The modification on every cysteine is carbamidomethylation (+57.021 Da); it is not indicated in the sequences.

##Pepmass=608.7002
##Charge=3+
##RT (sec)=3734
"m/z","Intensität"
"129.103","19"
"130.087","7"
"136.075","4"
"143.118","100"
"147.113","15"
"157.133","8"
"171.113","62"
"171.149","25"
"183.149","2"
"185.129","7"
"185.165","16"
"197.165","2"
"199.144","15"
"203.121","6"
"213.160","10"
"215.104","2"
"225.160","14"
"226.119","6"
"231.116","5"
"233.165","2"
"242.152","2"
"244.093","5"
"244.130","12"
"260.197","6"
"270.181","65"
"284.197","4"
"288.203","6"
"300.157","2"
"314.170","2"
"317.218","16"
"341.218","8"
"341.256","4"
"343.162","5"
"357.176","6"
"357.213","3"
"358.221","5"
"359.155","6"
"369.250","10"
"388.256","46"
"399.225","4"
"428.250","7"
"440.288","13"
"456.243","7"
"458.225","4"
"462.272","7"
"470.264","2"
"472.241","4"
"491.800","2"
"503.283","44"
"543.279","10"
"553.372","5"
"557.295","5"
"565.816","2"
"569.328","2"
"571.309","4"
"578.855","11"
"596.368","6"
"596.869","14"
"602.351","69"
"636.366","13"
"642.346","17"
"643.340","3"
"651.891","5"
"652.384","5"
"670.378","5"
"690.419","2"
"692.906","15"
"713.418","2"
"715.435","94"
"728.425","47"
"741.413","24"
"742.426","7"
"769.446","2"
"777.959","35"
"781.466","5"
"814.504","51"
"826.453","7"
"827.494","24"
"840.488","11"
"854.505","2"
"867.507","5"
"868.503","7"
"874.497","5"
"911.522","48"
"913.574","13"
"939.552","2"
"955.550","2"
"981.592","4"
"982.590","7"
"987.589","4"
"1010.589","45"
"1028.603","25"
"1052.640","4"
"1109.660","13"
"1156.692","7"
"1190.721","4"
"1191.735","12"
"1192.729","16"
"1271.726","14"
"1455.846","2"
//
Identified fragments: 129.103 (y1-H2O), 130.087 (y1-NH3), 143.118 (a2), 147.113 (y1), 157.133 (int AI-CO), 171.113 (b2), 171.149 (int VV-CO), 185.129 (int AI), 185.165 (int IV-CO), 199.144 (int VV), 213.160 (int IV), 215.104 (int DV), 242.152 (int AGL), 244.093 (int DAG), 244.130 (int DK), 260.197 (y2), 270.181 (b3), 284.197 (int VAI), 300.157 (int AID), 314.170 (int DVV), 317.218 (y3), 341.256 (a4), 343.162 (int VDAG), 357.176 (int DAGL), 357.213 (int IDK), 358.221 (y7++), 359.155 (int DKD), 369.250 (b4), 388.256 (y4), 399.225 (int VAID), 428.250 (int AIDK), 440.288 (b5), 458.225 (int DKDV), 472.241 (int IDKD), 503.283 (y5), 553.372 (b6), 578.855 (y11++), 602.351 (y6), 636.366 (y12++), 692.906 (y13++), 715.435 (y7), 728.425 (y14++), 769.446 (y15-NH3++), 777.959 (y15++), 814.504 (y8), 827.494 (y16++), 911.522 (b9), 913.574 (y9), 982.590 (a10), 1010.589 (b10), 1028.603 (y10), 1109.660 (b11), 1156.692 (y11), 1271.726 (y12), 1455.846 (y14)
Top candidate: GIVVAIDKDVVLVDAGLK
Confidence in the match: firm
Other possibilities: n/a
Modified residues: none
Calculated monoisotopic mass: 1823.0768 Da
Mass error: +1.1 ppm
Bond coverage: 16 of 17
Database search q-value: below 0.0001
Source protein: 30S ribosomal protein S1 (rpsA, A0A6L9JGS6)
Precursor neutral mass: 1823.079 Da
Order taken from the database: G1-I2

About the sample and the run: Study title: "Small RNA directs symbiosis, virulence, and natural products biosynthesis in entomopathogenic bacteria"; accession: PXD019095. Taxonomy: Photorhabdus laumondii. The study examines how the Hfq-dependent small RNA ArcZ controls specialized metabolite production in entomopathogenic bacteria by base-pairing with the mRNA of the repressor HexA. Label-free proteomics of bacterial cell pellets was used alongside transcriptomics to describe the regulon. Cleaved with trypsin. The peptides were measured on Q Exactive.